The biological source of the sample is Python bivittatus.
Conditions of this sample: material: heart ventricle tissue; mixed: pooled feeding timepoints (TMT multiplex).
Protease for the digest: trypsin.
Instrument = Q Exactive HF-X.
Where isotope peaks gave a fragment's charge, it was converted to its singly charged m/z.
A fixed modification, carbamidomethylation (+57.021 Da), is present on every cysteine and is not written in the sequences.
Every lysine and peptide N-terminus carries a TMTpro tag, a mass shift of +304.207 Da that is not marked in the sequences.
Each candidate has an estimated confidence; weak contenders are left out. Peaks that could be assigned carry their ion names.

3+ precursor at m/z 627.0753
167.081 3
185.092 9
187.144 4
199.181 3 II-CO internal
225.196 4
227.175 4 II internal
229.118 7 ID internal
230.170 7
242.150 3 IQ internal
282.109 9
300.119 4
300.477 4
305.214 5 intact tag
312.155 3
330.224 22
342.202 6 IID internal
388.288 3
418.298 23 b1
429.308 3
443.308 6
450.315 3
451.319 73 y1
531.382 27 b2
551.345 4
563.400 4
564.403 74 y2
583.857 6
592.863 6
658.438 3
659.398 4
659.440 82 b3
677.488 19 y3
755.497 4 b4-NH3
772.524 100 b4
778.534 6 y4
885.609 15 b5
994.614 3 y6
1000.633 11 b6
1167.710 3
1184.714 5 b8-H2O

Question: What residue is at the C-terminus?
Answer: Residue: lysine (K).

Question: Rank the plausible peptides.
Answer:
#1 LIQIIDTTLLK (0.99)

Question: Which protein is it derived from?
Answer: Vam6/Vps39-like protein (VPS39, A0A9F2NR40), residues 445 to 455.

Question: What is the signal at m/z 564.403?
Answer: The peak at m/z 564.403 is assigned to y2, which represents the last 2 residues (LK), charge 1+.

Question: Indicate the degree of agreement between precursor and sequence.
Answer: The error is -0.5 ppm relative to the theoretical m/z of 627.0756.